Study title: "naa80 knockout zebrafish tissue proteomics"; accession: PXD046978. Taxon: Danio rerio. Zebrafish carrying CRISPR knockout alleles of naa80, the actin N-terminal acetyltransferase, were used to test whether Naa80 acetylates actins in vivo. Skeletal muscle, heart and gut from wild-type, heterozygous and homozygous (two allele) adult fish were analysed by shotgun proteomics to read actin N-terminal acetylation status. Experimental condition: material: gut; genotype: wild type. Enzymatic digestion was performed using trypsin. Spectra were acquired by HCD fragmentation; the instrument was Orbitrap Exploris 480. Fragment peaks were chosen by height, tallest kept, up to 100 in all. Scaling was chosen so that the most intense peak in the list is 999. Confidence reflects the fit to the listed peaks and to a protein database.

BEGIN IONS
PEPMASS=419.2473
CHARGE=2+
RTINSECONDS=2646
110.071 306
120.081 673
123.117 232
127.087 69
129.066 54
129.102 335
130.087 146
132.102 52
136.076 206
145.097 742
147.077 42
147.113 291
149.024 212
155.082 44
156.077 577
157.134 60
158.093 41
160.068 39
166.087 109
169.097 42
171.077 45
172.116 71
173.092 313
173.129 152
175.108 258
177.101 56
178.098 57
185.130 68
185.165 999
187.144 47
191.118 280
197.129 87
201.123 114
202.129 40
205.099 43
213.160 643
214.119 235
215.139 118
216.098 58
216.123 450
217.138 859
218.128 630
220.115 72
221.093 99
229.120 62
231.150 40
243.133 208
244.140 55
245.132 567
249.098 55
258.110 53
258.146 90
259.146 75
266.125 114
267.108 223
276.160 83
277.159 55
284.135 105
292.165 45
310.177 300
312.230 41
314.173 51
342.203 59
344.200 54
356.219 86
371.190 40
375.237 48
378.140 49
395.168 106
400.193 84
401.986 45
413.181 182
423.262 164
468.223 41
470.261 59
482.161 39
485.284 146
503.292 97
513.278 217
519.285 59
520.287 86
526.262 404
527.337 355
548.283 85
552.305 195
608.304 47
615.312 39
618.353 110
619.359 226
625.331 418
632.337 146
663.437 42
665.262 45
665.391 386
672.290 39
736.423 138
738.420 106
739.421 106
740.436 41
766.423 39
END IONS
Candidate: VLVLEQH
P(correct): 99%
Calculated monoisotopic mass: 836.4756 Da
Precursor mass error: +5.3 ppm
Termini: one end was not made by the enzyme
Residues whose order the peaks leave open: none
Annotation:
156.077	y1
284.135	y2
413.181	y3
526.262	y4
625.331	y5
738.420	y6
213.160	b2
312.230	b3
266.125	y2-H2O
267.108	y2-NH3
395.168	y3-H2O
608.304	y5-NH3
665.391	b6-NH3
185.165	a2
342.203	internal-VLE
470.261	internal-VLEQ
110.071	imm(H)